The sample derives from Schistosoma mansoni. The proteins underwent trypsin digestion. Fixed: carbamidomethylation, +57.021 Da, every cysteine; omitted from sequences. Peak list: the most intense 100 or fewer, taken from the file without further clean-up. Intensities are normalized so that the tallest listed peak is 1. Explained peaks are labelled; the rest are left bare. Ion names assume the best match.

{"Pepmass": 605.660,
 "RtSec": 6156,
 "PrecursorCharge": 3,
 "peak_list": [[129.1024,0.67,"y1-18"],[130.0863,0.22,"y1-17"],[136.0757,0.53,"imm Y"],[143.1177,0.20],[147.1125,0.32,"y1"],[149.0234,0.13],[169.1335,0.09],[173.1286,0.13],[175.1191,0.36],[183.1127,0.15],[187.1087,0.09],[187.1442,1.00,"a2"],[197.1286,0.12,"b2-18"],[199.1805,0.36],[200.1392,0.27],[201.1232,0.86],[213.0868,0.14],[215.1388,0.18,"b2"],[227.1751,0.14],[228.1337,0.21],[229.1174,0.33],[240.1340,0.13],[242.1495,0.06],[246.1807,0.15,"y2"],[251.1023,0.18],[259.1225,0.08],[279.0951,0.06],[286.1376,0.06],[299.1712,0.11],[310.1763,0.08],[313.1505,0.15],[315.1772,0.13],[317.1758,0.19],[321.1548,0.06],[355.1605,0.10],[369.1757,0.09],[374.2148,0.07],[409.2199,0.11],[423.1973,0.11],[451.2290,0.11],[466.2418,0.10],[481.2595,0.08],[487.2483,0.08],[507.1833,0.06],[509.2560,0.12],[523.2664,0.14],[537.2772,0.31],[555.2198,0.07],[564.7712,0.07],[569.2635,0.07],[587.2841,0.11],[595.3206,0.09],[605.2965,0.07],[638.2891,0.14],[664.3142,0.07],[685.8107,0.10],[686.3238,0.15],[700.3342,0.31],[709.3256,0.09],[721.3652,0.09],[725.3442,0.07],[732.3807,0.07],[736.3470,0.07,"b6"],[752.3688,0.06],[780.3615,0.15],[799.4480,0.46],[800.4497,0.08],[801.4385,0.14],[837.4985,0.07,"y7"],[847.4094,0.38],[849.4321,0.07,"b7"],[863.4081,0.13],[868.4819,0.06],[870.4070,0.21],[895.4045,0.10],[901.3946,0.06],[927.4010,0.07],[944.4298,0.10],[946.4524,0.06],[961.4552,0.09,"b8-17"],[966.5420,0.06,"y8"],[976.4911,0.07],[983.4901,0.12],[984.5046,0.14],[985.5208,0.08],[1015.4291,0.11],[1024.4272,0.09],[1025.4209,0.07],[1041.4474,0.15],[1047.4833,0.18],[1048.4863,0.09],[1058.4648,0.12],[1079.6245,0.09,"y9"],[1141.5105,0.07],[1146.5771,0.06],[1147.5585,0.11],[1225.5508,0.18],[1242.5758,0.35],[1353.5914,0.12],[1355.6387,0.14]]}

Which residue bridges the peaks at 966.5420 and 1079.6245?
Delta = 113.0825; match: leucine or isoleucine (L/I) (residue mass 113.0841).

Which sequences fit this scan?
TLDYDKLEHNLNIVK, probability 99%

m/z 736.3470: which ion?
The m/z 736.3470 peak is b6, meaning the first 6 residues (TLDYDK), charge 1+.